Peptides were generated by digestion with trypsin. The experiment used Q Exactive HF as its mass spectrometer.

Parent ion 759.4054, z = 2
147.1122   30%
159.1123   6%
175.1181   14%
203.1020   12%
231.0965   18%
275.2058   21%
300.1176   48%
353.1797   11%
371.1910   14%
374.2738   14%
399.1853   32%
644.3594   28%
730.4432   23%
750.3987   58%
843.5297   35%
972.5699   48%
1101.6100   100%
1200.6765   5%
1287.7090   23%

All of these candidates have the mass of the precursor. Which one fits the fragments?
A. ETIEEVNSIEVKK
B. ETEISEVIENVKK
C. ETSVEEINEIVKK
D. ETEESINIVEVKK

The answer is C. Matched b and y ions: 6 for A, 7 for B, 11 for C and 6 for D.

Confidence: confident, 99%
Ions assigned: 1101.61 y9, 750.40 parent-H2O^2, 972.57 y8, 300.12 b3-H2O, 843.53 y7, 399.19 b4-H2O, 147.11 y1, 644.36 y11^2, 730.44 y6, 1287.71 y11, 275.21 y2, 231.10 b2, 374.27 y3, 203.10 a2, 1200.68 y10